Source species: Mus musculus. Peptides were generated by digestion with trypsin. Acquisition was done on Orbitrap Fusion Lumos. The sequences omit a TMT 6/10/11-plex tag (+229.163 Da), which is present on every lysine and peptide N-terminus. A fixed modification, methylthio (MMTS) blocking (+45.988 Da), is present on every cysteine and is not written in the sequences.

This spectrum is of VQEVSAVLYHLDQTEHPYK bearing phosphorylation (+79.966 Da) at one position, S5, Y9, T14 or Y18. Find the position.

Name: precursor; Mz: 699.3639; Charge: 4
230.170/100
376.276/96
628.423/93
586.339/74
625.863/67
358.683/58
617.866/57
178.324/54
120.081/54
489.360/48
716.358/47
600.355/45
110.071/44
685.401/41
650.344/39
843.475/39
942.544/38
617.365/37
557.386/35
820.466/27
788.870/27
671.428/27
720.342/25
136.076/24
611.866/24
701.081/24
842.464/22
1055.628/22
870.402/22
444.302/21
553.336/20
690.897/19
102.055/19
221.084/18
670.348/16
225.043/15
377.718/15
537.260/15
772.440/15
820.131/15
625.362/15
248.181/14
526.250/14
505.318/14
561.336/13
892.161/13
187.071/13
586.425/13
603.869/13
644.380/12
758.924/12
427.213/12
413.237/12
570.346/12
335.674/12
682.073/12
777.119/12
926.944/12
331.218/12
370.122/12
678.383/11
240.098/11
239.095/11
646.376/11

The ion evidence from y3²⁺ at 358.683, y4²⁺ at 427.213 and y3 at 716.358 matches a modified Y18 and not a modification on T14. A fit to y3²⁺ at 358.683, y3 at 716.358 and y10²⁺ at 788.870 is obtained with Y18 and not with Y9. y3²⁺ at 358.683, y3 at 716.358 and b6 at 843.475: consistent with Y18, not with S5. It sits on Y18: VQEVSAVLYHLDQTEHPY[Phospho]K.

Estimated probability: 99%
Peak annotations: {"102.055": "immonium E", "110.071": "immonium H", "136.076": "immonium Y", "230.170": "cleaved tag", "358.683": "y3²⁺", "376.276": "y1", "427.213": "y4²⁺", "526.250": "y10³⁺", "586.339": "b3", "678.383": "b10²⁺", "685.401": "b4", "716.358": "y3", "720.342": "y9²⁺", "772.440": "b5", "788.870": "y10²⁺", "843.475": "b6", "870.402": "y11²⁺", "926.944": "y12²⁺", "942.544": "b7", "1055.628": "b8"}